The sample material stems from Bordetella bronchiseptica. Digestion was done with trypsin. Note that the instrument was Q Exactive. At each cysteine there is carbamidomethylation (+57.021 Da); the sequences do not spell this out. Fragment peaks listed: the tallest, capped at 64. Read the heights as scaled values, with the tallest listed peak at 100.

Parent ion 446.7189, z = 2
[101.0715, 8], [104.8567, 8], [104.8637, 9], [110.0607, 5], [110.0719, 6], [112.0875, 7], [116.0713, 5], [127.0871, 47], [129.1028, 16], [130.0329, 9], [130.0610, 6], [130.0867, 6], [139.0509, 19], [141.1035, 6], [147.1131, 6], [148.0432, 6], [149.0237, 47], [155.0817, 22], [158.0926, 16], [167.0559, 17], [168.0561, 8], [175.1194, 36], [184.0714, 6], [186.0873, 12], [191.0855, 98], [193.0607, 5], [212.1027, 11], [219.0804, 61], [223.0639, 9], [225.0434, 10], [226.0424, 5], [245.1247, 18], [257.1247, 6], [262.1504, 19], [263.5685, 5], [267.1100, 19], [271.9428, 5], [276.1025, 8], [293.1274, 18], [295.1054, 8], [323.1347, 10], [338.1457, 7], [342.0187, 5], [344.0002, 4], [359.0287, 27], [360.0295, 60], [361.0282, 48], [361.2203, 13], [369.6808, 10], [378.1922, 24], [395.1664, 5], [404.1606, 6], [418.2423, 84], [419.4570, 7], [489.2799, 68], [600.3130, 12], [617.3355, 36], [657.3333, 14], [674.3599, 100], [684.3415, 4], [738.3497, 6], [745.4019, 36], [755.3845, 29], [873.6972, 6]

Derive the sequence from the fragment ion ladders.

For the precursor at m/z 446.7189 in charge state 2+, the neutral mass is 891.423 Da.

Series: y; read from: C-terminus; start: water plus a proton (19.018):
y1 175.1194: +156.1016 = R
y2 262.1504: +87.0310 = S
y3 361.2203: +99.0699 = V
y4 418.2423: +57.0220 = G
y5 489.2799: +71.0376 = A
y6 617.3355: +128.0556 = Q
y7 674.3599: +57.0244 = G
y8 745.4019: +71.0420 = A
Between the last y ion and the whole peptide (MH+): 147.03 = M(+15.99)

b series, reading in from the N-terminus, initial value a proton (1.007):
b2 219.0804: +218.0731 = possibly A + M(+15.99), or M + S
b3 276.1025: +57.0221 = G
b4 404.1606: +128.0581 = Q

The spectrum is assigned to M(ox)AGQAGVSR, calculated mass 891.423 Da.

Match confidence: near certain, 99%
Identified fragments:
m/z 101.0715: immonium Q
m/z 112.0875: immonium R-NH3
m/z 155.0817: b2-CH4SO
m/z 158.0926: y1-NH3
m/z 175.1194: y1
m/z 186.0873: internal-GQ
m/z 191.0855: a2
m/z 212.1027: b3-CH4SO
m/z 219.0804: b2
m/z 245.1247: y2-NH3
m/z 257.1247: internal-AGQ
m/z 262.1504: y2
m/z 276.1025: b3
m/z 361.2203: y3
m/z 404.1606: b4
m/z 418.2423: y4
m/z 489.2799: y5
m/z 600.3130: y6-NH3
m/z 617.3355: y6
m/z 657.3333: y7-NH3
m/z 674.3599: y7
m/z 745.4019: y8